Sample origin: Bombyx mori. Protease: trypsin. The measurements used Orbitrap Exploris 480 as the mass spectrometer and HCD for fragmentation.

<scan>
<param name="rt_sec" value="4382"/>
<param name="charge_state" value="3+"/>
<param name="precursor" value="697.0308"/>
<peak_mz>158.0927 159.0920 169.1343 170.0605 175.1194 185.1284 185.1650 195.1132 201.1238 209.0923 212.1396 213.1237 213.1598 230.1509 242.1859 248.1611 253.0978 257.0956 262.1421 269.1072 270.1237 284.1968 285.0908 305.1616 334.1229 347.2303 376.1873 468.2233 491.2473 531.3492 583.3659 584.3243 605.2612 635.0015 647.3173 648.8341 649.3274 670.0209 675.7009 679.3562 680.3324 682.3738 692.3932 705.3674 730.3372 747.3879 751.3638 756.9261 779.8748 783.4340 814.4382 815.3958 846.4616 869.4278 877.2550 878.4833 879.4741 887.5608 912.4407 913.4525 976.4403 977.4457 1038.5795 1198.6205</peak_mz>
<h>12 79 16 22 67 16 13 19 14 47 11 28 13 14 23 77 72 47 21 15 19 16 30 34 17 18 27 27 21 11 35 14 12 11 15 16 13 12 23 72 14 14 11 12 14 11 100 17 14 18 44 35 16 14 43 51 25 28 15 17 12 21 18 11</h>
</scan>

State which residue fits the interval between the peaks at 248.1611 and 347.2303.
Taking the difference yields 99.0692, in agreement with valine (V), residue mass 99.0684.

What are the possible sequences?
WM[+15.9949]KDEGRPAN[+0.9840]GSLVALVTK, probability 85% or W[+15.9949]MKDEGRPAN[+0.9840]GSLVALVTK, probability 10%

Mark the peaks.
Imm-W 159.09 | y2-H2O 230.15 | y2 248.16 | b2-CH4SO 270.12 | int(LVA) 284.20 | b2 334.12 | y3 347.23 | y5 531.35 | y18 3+ 635.00 | precursor-CH4SO 3+ 675.70 | y14 2+ 692.39 | b13 2+ 730.34 | y15 2+ 756.93 | b14 2+ 779.87 | y16 2+ 814.44 | b15 2+ 815.40 | y17 2+ 878.48 | y9 887.56